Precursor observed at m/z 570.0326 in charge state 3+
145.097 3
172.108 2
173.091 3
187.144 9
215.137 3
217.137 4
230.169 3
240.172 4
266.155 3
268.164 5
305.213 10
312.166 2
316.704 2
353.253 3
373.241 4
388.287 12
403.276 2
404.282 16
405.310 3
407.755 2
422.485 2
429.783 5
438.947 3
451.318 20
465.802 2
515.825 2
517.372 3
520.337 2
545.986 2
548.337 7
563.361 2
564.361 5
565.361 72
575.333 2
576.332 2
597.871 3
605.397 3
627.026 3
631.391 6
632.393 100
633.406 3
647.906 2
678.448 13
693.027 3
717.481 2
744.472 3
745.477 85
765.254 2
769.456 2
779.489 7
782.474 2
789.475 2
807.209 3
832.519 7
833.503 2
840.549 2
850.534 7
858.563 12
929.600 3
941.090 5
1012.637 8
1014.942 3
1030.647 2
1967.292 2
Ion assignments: int AT-CO = 145.097 | int AT = 173.091 | int TI-CO = 187.144 | int TI = 215.137 | whole tag = 305.213 | b1 = 404.282 | y1 = 451.318 | b2 = 517.372 | y2-NH3 = 548.337 | p-NH3+++ = 564.361 | y2 = 565.361 | b3 = 632.393 | y3 = 678.448 | a4 = 717.481 | b4 = 745.477 | y4 = 779.489 | y5-H2O = 832.519 | y5-NH3 = 833.503 | b5-H2O = 840.549 | y5 = 850.534 | b5 = 858.563 | b6 = 929.600 | b7-H2O = 1012.637 | b7 = 1030.647
Rank 1: (+304.21)-VLDIIATINK(+304.21) 99%
Modifications: a TMTpro tag on the N-terminus and a TMTpro tag on K10
Theoretical neutral mass: 1707.0792 Da
Mass error: -1.9 ppm
Share of listed intensity explained: 77%
Bonds covered: 9 of 9
Source protein: Beta-hexosaminidase subunit beta (HEXB, P07686)
Protein positions: 391-400

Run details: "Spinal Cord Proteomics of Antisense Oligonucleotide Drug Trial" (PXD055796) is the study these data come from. The sample was taken from Homo sapiens. Sample details: run type: fraction series; material: spinal cord tissue; extract: high-pH reversed-phase peptide fraction; fraction: 43. Proteins were subjected to digestion with trypsin. Spectra from Orbitrap Astral, fragmentation method HCD.